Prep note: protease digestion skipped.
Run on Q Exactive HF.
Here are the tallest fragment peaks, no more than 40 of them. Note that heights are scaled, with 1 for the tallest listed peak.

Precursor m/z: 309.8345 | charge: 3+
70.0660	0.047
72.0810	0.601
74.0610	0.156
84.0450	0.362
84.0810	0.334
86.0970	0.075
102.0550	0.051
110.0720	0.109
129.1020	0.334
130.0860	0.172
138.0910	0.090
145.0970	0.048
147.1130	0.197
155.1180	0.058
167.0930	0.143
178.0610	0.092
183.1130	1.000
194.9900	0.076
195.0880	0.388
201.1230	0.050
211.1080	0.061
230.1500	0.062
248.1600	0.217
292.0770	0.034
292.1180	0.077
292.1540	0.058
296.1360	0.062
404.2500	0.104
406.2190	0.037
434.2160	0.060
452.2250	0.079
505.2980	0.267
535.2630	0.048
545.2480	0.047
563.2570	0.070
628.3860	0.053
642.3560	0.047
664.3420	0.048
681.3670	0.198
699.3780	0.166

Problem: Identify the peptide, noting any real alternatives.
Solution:
* EVGHTGVTK, very strong

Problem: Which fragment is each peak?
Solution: 72.0810 V immonium | 74.0610 y1 2+ | 84.0450 E-H2O immonium | 84.0810 K-NH3 immonium | 102.0550 a1 | 110.0720 H immonium | 129.1020 y1-H2O | 130.0860 y1-NH3 | 147.1130 y1 | 167.0930 internal GH-CO | 195.0880 internal GH | 201.1230 a2 | 211.1080 b2-H2O | 230.1500 y2-H2O | 248.1600 y2 | 296.1360 internal GHT | 404.2500 y4 | 505.2980 y5 | 563.2570 b6-H2O | 642.3560 y6 | 681.3670 y7-H2O | 699.3780 y7

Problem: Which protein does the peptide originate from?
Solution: Phosphorylase b kinase regulatory subunit alpha, liver isoform (PHKA2, P46019), residues 986 to 994.

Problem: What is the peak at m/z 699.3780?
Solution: Peak at m/z 699.3780, assigned y7: the last 7 residues (GHTGVTK), charge 1+.

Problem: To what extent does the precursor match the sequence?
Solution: The mass error is -0.5 ppm, as the calculated m/z is 309.8347.